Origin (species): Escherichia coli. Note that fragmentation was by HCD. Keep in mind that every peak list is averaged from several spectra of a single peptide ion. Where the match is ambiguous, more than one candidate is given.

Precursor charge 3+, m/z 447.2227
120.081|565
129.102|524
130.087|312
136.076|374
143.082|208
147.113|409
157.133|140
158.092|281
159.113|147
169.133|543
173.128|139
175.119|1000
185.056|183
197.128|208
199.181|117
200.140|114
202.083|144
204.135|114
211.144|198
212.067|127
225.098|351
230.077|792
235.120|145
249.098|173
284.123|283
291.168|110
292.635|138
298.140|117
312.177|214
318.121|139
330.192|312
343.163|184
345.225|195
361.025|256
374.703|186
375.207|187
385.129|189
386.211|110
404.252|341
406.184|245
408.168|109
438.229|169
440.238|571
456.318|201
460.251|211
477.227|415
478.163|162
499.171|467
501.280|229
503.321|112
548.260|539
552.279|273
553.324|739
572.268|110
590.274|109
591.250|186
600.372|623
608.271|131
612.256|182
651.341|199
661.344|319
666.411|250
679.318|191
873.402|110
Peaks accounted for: 175.119 [y1 +R], 406.184 [y3 +AC[+57.0215]], 477.227 [y4 +A], 548.260 [y5 +A], 661.344 [y6 +L], 608.271 [b5], 679.318 [b6 +A], 158.092 [y1-17], 318.121 [y2-17], 249.098 [b2-17], 478.163 [b4-17], 590.274 [b5-18], 591.250 [b5-17], 343.163 [internal-DNL]
First choice: QHDNLALAAAC[+57.0215]R [very strong, 99%]
PTMs: carbamidomethylation on C11; Formula: C54H90N20O18S; Theoretical neutral mass: 1338.6463 Da; Share of listed intensity explained: 24%